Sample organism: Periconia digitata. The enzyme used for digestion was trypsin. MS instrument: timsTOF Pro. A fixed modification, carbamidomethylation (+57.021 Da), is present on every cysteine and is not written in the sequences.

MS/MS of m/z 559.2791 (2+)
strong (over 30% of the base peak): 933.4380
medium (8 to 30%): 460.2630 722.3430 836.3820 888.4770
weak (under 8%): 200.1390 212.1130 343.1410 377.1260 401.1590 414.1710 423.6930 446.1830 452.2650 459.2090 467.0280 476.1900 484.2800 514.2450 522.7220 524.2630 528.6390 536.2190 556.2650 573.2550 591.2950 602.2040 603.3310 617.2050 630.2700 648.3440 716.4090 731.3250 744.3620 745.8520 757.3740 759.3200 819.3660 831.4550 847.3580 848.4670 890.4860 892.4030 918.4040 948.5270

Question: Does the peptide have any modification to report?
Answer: Nope.

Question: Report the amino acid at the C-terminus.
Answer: Arginine, written R.

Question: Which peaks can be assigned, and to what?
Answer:
  460.2630 y3 +VWR
  722.3430 y5 +MM
  836.3820 y6 +N
  933.4380 y7 +P
  757.3740 b7
  819.3660 y6-NH3
  343.1410 internal PNM
  377.1260 internal NMM

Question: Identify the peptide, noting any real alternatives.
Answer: {"ALPNMMVWR": 0.99}

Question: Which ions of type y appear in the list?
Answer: y3, y5, y6 and y7.